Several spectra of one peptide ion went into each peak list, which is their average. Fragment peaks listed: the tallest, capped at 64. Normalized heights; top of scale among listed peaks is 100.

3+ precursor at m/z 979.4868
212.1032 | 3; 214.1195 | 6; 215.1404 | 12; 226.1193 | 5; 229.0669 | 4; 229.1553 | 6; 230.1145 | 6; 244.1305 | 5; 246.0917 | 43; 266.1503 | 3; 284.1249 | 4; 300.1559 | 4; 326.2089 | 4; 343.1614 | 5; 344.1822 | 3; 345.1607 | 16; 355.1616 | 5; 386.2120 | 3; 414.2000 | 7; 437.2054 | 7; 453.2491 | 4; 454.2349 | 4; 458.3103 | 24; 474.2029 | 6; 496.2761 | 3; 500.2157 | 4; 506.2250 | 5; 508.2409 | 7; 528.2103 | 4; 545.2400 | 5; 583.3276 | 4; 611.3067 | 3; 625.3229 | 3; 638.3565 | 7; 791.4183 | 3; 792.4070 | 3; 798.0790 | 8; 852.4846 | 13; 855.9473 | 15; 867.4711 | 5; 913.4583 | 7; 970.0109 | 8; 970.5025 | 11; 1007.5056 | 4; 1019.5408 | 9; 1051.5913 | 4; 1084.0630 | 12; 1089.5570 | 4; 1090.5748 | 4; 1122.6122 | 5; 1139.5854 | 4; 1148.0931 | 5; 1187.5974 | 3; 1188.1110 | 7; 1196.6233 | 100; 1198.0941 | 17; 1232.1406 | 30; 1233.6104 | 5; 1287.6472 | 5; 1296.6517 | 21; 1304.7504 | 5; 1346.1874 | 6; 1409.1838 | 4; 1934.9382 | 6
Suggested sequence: MNVEAPQEVIDELETTFRFNDAVIR (firm, 99%)
Modified residues: none; Taxon: Escherichia coli; Residues whose order the peaks leave open: M1-N2, L13-D21, A22-R25
Identified fragments:
212.1032 | 3 (?); 214.1195 | 6 (internal NV); 215.1404 | 12 (?); 226.1193 | 5 (internal PQ); 229.0669 | 4 (b_2-NH3); 229.1553 | 6 (?); 230.1145 | 6 (?); 244.1305 | 5 (?); 246.0917 | 43 (b_2); 266.1503 | 3 (?); 284.1249 | 4 (?); 300.1559 | 4 (internal VEA); 326.2089 | 4 (?); 343.1614 | 5 (internal NVE); 344.1822 | 3 (internal LET); 345.1607 | 16 (b_3); 355.1616 | 5 (internal PQE); 386.2120 | 3 (?); 414.2000 | 7 (internal NVEA); 437.2054 | 7 (?); 453.2491 | 4 (?); 454.2349 | 4 (internal PQEV); 458.3103 | 24 (y_4); 474.2029 | 6 (b_4); 496.2761 | 3 (?); 500.2157 | 4 (?); 506.2250 | 5 (?); 508.2409 | 7 (?); 528.2103 | 4 (b_5-NH3); 545.2400 | 5 (b_5); 583.3276 | 4 (?); 611.3067 | 3 (?); 625.3229 | 3 (?); 638.3565 | 7 (?); 791.4183 | 3 (y_13++); 792.4070 | 3 (?); 798.0790 | 8 (?); 852.4846 | 13 (?); 855.9473 | 15 (y_14++); 867.4711 | 5 (?); 913.4583 | 7 (y_15++); 970.0109 | 8 (y_16++); 970.5025 | 11 (y_16++ iso1); 1007.5056 | 4 (?); 1019.5408 | 9 (y_17++); 1051.5913 | 4 (?); 1084.0630 | 12 (y_18++); 1089.5570 | 4 (?); 1090.5748 | 4 (?); 1122.6122 | 5 (?); 1139.5854 | 4 (y_19-NH3++); 1148.0931 | 5 (y_19++); 1187.5974 | 3 (y_20-H2O++); 1188.1110 | 7 (y_20-NH3++); 1196.6233 | 100 (y_20++); 1198.0941 | 17 (?); 1232.1406 | 30 (y_21++); 1233.6104 | 5 (?); 1287.6472 | 5 (y_22-H2O++); 1296.6517 | 21 (y_22++); 1304.7504 | 5 (?); 1346.1874 | 6 (y_23++); 1409.1838 | 4 (?); 1934.9382 | 6 (?)

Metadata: Sample from Escherichia coli. These are HCD spectra.